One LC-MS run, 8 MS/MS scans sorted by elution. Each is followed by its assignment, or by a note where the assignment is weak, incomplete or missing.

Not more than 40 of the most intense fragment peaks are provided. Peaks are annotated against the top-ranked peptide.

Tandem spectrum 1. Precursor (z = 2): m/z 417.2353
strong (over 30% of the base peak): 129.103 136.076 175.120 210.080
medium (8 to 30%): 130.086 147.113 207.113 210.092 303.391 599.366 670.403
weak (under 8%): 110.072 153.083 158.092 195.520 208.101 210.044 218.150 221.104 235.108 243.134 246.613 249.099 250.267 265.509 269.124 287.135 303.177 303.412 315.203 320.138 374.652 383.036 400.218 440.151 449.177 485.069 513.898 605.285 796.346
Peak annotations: 129.103 -> y1-H2O, 130.086 -> y1-NH3, 136.076 -> Y immonium, 147.113 -> y1, 207.113 -> a2, 218.150 -> y2, 235.108 -> b2, 315.203 -> y3, 599.366 -> y5, 670.403 -> y6
Proposed peptides:
* YAQRPAK [0.85]
Elemental formula: C37H60N12O10
Mass error: +0.6 ppm
Bond coverage: 5 of 6

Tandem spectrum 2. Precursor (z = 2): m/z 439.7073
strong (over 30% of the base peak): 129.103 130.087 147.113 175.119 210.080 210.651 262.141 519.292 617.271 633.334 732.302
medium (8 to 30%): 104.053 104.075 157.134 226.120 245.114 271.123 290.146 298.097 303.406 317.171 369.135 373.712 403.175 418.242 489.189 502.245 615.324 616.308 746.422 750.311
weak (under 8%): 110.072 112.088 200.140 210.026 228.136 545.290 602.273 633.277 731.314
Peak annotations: 104.053 -> M immonium, 112.088 -> R-NH3 immonium, 129.103 -> y1-H2O, 130.087 -> y1-NH3, 147.113 -> y1, 245.114 -> y2-NH3, 262.141 -> y2, 271.123 -> b2-NH3, 403.175 -> b3, 502.245 -> b4, 617.271 -> b5, 732.302 -> b6
Proposed peptides:
* MRDVDDK [0.70]

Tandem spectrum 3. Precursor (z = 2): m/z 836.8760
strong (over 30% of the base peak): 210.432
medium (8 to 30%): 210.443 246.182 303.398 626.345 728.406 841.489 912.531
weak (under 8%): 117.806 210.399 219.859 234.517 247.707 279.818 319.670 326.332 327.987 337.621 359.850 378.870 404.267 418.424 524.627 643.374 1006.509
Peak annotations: no assignments
Proposed peptides: unassigned

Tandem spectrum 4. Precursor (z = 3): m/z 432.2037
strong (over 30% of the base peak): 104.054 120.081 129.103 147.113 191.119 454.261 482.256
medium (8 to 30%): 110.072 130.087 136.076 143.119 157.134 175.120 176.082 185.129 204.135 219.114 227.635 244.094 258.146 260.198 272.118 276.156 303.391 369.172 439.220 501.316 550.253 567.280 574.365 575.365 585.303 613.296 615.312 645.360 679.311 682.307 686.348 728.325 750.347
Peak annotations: no assignments
Proposed peptides: unidentified

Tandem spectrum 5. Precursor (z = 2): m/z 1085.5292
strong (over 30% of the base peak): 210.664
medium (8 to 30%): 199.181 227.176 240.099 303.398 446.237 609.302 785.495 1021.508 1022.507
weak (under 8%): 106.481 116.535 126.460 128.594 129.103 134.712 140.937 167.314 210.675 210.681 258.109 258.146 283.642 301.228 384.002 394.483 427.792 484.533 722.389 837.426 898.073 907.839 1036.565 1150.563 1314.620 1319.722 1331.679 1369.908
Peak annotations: no assignments
Proposed peptides: none found

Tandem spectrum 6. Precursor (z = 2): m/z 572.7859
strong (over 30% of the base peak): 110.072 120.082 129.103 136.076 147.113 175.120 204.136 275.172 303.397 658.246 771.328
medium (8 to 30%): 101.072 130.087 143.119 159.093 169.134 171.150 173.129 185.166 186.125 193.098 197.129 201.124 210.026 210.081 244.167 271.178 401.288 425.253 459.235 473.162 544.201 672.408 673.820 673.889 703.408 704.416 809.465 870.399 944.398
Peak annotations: no assignments
Proposed peptides: no confident match

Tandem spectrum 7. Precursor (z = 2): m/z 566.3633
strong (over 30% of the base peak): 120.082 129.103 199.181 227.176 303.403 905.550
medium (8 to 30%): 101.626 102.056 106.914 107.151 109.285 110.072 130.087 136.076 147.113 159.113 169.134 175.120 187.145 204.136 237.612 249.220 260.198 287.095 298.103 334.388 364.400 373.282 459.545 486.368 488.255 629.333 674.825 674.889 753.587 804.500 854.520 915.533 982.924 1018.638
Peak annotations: 120.082 -> F immonium, 129.103 -> y1-H2O, 130.087 -> y1-NH3, 147.113 -> y1, 199.181 -> a2, 227.176 -> b2, 260.198 -> y2, 373.282 -> y3, 486.368 -> y4, 629.333 -> b6-NH3, 804.500 -> y7, 854.520 -> b8-H2O, 905.550 -> y8, 1018.638 -> y9
Proposed peptides:
* ILTGNFLLLK [0.98]
Elemental formula: C55H94N12O13
Mass error: +5.0 ppm
Bond coverage: 7 of 9
Protein: Glutamyl-tRNA(Gln) amidotransferase subunit A, mitochondrial (GatA, Q9VE09)

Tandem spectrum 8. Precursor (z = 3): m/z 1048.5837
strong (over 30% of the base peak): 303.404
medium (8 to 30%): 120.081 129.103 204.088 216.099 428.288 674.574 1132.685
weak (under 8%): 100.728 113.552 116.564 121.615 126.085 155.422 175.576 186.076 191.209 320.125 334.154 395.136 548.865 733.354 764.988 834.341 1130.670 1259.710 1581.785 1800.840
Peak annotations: no assignments
Proposed peptides: not identified

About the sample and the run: Sample from Drosophila melanogaster. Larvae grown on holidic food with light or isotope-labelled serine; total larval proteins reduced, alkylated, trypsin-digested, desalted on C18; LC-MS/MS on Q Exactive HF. The enzyme used for digestion was trypsin. MS2 fragmentation method: HCD.